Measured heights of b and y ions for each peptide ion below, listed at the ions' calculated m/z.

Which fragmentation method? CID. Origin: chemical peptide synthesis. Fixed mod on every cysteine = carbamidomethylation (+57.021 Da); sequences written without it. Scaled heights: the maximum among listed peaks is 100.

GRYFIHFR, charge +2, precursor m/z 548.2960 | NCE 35
175.1190/36 = y_1
214.1299/22 = b_2
286.6688/5 = y_4++
319.1765/1 = b_5++
322.1874/30 = y_2
360.2030/21 = y_5++
377.1932/7 = b_3
387.7059/62 = b_6++
441.7347/15 = y_6++
459.2463/53 = y_3
461.2401/49 = b_7++
519.7852/32 = y_7++
524.2616/18 = b_4
572.3303/35 = y_4
637.3456/32 = b_5
719.3987/50 = y_5
774.4045/66 = b_6
882.4621/100 = y_6
921.4730/74 = b_7

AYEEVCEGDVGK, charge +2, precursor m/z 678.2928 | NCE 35
204.1343/9 = y_2
235.1077/11 = b_2
303.2027/14 = y_3
364.1503/9 = b_3
382.6658/2 = y_7++
418.2296/9 = y_4
432.2000/3 = y_8++
475.2511/29 = y_5
493.1929/22 = b_4
561.2426/27 = y_10++
592.2613/38 = b_5
604.2937/21 = y_6
642.7743/8 = y_11++
752.2920/10 = b_6
764.3243/100 = y_7
863.3928/43 = y_8
881.3345/16 = b_7
938.3560/6 = b_8
992.4354/39 = y_9
1053.3829/16 = b_9
1121.4779/31 = y_10
1152.4514/35 = b_10
1209.4729/8 = b_11
1284.5413/1 = y_11

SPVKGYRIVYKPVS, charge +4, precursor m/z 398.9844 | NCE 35
185.0921/2 = b_2
205.1183/1 = y_2
206.6314/1 = b_4++
235.1421/1 = b_5++
263.4853/1 = b_7+++
284.1605/1 = b_3
297.1683/2 = y_5++
301.1800/1 = b_8+++
302.1711/1 = y_3
316.6738/1 = b_6++
334.2028/1 = b_9+++
346.7025/1 = y_6++
388.5573/1 = b_10+++
412.2554/1 = b_4
430.2660/1 = y_4
431.2556/1 = b_11+++
437.2591/2 = y_11+++
451.2664/1 = b_8++
463.6065/1 = b_12+++
469.2769/1 = b_5
470.2819/35 = y_12+++
481.2951/2 = y_8++
500.8005/2 = b_9++
502.6328/100 = y_13+++
562.8268/1 = y_9++
582.3322/2 = b_10++
591.3375/5 = y_10++
593.3293/2 = y_5
632.3402/1 = b_6
646.3797/2 = b_11++
655.3850/3 = y_11++
692.3978/1 = y_6
694.9061/1 = b_12++
704.9192/1 = y_12++
753.4456/1 = y_13++
788.4413/1 = b_7
805.4818/1 = y_7
1000.5938/1 = b_9
1181.6677/1 = y_10

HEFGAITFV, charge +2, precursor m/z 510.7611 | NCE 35
236.1030/1 = b_4++
265.1547/46 = y_2
267.1088/9 = b_2
328.1635/2 = b_6++
366.2024/47 = y_3
378.6874/7 = b_7++
414.1772/2 = b_3
452.2216/100 = b_8++
471.1987/5 = b_4
479.2864/24 = y_4
542.2358/10 = b_5
550.3235/2 = y_5
607.3450/1 = y_6
655.3198/63 = b_6
754.4134/1 = y_7
756.3675/66 = b_7
903.4359/36 = b_8

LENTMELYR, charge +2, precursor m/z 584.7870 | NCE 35
175.1190/3 = y_1
243.1339/29 = b_2
290.6581/1 = y_4++
338.1823/18 = y_2
356.1783/1 = y_5++
357.1768/8 = b_3
406.7022/1 = y_6++
451.2664/20 = y_3
458.2245/11 = b_4
463.7237/6 = y_7++
528.2449/3 = y_8++
580.3090/17 = y_4
589.2650/1 = b_5
711.3494/36 = y_5
718.3076/5 = b_6
812.3971/21 = y_6
831.3917/6 = b_7
926.4400/100 = y_7
994.4550/4 = b_8
1055.4827/5 = y_8

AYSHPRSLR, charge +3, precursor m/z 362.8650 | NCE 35
175.1190/9 = y_1
230.1030/2 = b_4++
235.1077/14 = b_2
266.1717/2 = y_4++
288.2030/3 = y_2
314.6981/18 = y_5++
322.1397/6 = b_3
356.6799/100 = b_6++
375.2350/3 = y_3
383.2275/6 = y_6++
400.1959/4 = b_7++
426.7436/66 = y_7++
456.7379/7 = b_8++
459.1987/7 = b_4
508.2752/14 = y_8++
531.3362/1 = y_4
556.2514/1 = b_5
628.3889/1 = y_5
712.3525/1 = b_6
765.4478/1 = y_6
799.3846/1 = b_7

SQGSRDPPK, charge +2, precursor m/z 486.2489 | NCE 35
147.1128/15 = y_1
216.0979/29 = b_2
244.1656/45 = y_2
273.1194/85 = b_3
316.1433/9 = b_6++
341.2183/50 = y_3
350.1928/27 = y_6++
360.1514/12 = b_4
364.6697/46 = b_7++
378.7036/16 = y_7++
413.1961/43 = b_8++
456.2453/94 = y_4
516.2525/6 = b_5
612.3464/90 = y_5
631.2794/32 = b_6
699.3784/62 = y_6
728.3322/100 = b_7
756.3999/6 = y_7
825.3849/14 = b_8

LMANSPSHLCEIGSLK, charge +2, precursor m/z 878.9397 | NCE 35
245.1318/1 = b_2
260.1969/1 = y_2
316.1689/1 = b_3
347.2289/3 = y_3
404.2504/13 = y_4
419.6974/1 = b_8++
430.2119/2 = b_4
460.2495/1 = y_8++
476.2395/1 = b_9++
517.2439/17 = b_5
517.3344/17 = y_5
528.7789/3 = y_9++
556.2548/1 = b_10++
572.2950/2 = y_10++
614.2966/1 = b_6
620.7761/13 = b_11++
620.8214/13 = y_11++
646.3770/7 = y_6
664.3373/13 = y_12++
677.3181/2 = b_12++
701.3287/1 = b_7
705.8289/2 = b_13++
721.3588/16 = y_13++
749.3448/4 = b_14++
756.8774/58 = y_14++
805.8869/3 = b_15++
806.4077/21 = y_7
822.3976/20 = y_15++
838.3876/10 = b_8
919.4918/16 = y_8
951.4717/13 = b_9
1056.5507/13 = y_9
1111.5023/5 = b_10
1143.5826/8 = y_10
1240.5449/100 = b_11
1240.6354/100 = y_11
1327.6675/18 = y_12
1353.6290/18 = b_12
1410.6504/5 = b_13
1441.7104/6 = y_13
1497.6825/6 = b_14
1512.7476/7 = y_14
1610.7665/6 = b_15
1643.7880/1 = y_15